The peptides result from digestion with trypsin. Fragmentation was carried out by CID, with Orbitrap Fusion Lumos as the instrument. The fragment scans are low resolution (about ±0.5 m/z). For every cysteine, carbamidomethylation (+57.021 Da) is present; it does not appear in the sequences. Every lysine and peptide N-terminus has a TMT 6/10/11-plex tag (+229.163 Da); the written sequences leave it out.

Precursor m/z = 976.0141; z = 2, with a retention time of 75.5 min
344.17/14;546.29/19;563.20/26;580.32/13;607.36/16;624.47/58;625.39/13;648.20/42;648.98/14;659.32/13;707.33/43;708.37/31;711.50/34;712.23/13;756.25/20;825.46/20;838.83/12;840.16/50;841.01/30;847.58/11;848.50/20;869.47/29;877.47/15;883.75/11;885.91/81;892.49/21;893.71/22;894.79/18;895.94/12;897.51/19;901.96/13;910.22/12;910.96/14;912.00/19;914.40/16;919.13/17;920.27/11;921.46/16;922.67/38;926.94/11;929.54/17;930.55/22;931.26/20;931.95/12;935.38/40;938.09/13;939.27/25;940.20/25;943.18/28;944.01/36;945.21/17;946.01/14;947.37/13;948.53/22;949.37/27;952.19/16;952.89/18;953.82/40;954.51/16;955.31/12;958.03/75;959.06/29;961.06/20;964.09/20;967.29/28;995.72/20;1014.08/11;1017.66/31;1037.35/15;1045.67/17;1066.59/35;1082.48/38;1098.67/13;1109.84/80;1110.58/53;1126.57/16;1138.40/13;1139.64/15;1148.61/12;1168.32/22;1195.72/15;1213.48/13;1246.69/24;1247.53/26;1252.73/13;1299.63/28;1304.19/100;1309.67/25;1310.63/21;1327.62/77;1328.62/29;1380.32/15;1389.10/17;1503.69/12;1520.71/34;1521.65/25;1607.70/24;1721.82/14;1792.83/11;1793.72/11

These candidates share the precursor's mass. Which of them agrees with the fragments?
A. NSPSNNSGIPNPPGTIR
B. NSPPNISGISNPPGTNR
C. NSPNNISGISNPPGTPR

The answer is C. b and y ions matched in the spectrum: 6 for A, 9 for B and 16 for C.

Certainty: very high, 99%
Identified fragments:
| m/z | ion |
|---|---|
| 344.17 | b1 |
| 624.47 | y6 |
| 625.39 | y6 isotope |
| 756.25 | b5 |
| 825.46 | y8 |
| 869.47 | b6 |
| 921.46 | y9-NH3 |
| 1082.48 | y11 |
| 1126.57 | b9 |
| 1195.72 | y12 or b10-H2O |
| 1213.48 | b10 |
| 1299.63 | a11 |
| 1309.67 | y13 |
| 1327.62 | b11 |
| 1328.62 | b11 isotope |
| 1503.69 | b13-H2O or y15-NH3 |
| 1520.71 | y15 |
| 1607.70 | y16 |